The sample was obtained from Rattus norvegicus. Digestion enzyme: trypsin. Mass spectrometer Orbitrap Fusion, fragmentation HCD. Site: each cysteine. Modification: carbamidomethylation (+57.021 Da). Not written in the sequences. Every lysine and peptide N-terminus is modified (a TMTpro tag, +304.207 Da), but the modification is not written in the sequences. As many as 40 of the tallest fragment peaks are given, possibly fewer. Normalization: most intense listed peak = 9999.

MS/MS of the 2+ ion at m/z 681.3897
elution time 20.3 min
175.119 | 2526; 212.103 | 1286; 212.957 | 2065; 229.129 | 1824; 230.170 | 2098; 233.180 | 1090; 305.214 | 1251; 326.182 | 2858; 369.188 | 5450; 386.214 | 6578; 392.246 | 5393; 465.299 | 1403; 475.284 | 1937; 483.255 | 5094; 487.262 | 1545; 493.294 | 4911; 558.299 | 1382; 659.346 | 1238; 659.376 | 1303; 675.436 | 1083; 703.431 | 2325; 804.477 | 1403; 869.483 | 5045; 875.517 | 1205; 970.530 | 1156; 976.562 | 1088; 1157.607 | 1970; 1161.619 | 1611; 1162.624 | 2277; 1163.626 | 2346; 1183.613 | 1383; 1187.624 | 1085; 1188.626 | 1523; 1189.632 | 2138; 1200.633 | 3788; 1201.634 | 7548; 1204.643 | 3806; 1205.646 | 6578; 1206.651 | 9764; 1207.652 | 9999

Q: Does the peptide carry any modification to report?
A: None.

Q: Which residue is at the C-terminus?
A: R, arginine.

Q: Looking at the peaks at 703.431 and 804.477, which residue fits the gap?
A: The match is threonine (T): gap 101.046, residue mass 101.048.

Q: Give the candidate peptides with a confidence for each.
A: STPLTATPGGR
Reliability: 99%

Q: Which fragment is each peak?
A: y1 = 175.119; internal PGG = 212.103; cleaved tag = 305.214; y4-NH3 = 369.188; y4 = 386.214; b1 = 392.246; a2 = 465.299; b2-H2O = 475.284; y5 = 487.262; b2 = 493.294; y6 = 558.299; y7 = 659.346; a4 = 675.436; b4 = 703.431; b5 = 804.477; y9 = 869.483; b6 = 875.517; y10 = 970.530; b7 = 976.562